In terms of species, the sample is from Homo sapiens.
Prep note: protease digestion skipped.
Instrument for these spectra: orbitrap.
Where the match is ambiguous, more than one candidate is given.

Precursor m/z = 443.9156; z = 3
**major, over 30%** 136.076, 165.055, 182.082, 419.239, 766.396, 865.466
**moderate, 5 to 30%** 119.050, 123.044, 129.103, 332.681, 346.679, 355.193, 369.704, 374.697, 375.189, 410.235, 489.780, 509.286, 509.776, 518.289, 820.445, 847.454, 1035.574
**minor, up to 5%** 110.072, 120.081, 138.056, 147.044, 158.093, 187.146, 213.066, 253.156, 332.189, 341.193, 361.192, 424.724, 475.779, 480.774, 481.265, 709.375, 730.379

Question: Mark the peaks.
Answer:
182.082  y1 +Y
709.375  b6
355.193  b6^2+
766.396  b7 +G
865.466  b8 +V
489.780  b9^2+ +L
1035.574  b10 +G
518.289  b10^2+
346.679  b6-NH3^2+
374.697  b7-H2O^2+
375.189  b7-NH3^2+
847.454  b8-H2O
424.724  b8-NH3^2+
480.774  b9-H2O^2+
481.265  b9-NH3^2+
509.286  b10-H2O^2+
509.776  b10-NH3^2+
110.072  Imm-H
136.076  Imm-Y

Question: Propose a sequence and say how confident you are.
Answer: QTVRSHGVLGLY
Reliability: confident, 99%

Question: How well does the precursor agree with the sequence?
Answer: Taking 443.9140 as the calculated m/z, the error equals +3.7 ppm.

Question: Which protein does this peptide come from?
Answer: Tricarboxylate transport protein, mitochondrial (SLC25A1, P53007), residues 73 to 84.

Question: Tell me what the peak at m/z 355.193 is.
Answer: At m/z 355.193: b6^2+, corresponding to the first 6 residues (QTVRSH), charge 2+.